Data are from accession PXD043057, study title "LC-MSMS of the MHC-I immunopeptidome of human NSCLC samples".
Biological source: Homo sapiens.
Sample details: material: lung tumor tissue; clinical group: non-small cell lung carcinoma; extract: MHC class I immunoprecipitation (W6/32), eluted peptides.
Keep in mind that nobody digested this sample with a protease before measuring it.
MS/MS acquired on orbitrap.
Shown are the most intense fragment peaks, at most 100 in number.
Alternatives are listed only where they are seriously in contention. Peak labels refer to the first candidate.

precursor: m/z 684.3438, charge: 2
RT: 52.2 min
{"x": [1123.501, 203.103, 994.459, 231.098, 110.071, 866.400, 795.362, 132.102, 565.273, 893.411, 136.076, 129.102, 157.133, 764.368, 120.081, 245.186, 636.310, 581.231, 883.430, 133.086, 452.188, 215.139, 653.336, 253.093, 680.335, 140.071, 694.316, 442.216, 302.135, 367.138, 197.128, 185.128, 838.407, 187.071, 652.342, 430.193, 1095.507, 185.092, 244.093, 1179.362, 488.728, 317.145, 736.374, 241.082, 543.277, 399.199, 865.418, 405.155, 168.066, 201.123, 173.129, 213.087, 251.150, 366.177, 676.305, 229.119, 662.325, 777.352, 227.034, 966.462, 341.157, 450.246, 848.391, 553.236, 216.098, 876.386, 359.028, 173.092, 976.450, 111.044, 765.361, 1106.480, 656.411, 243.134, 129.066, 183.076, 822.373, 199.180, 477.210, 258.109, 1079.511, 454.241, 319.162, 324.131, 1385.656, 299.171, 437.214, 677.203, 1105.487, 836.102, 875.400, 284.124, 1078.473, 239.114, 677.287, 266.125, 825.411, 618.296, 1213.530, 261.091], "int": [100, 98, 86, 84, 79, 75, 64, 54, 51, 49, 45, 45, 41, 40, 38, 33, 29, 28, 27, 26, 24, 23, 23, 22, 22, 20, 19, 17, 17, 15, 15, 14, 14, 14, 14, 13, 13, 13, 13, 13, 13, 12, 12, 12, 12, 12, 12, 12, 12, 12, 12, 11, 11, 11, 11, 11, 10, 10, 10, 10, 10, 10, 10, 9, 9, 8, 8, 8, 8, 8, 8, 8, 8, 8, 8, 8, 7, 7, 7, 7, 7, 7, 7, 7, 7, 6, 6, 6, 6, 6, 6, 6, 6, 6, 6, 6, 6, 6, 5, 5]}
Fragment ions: immonium H (110.071), y1 (132.102), internal DA (187.071), a2 (203.103), b2-H2O (213.087), internal EL-CO (215.139), b2 (231.098), internal EL (243.134), y2 (245.186), internal LH (251.150), internal HD (253.093), internal QE (258.109), b3-H2O (284.124), b3 (302.135), internal HDA (324.131), internal LHD (366.177), b4 (430.193), internal LHDA (437.214), internal AQLH (450.246), internal HDAQ (452.188), b9-H2O^2 (488.728), b5 (543.277), a6 (652.342), b6-H2O (662.325), b6 (680.335), b7-H2O (777.352), b7 (795.362), y7 (825.411), a8 (838.407), b8-H2O (848.391), b8 (866.400), a9 (966.462), b9-H2O (976.450), b9 (994.459), a10 (1095.507), b10-H2O (1105.487), b10-NH3 (1106.480), b10 (1123.501)
Candidates, best first:
1) TEAQLHDAQELL (very strong)
Precursor mass error: +0.1 ppm | Matched intensity: 52% | Backbone bonds with an ion: 10 of 11 | Species: Homo sapiens | Observed mass: 1366.673 Da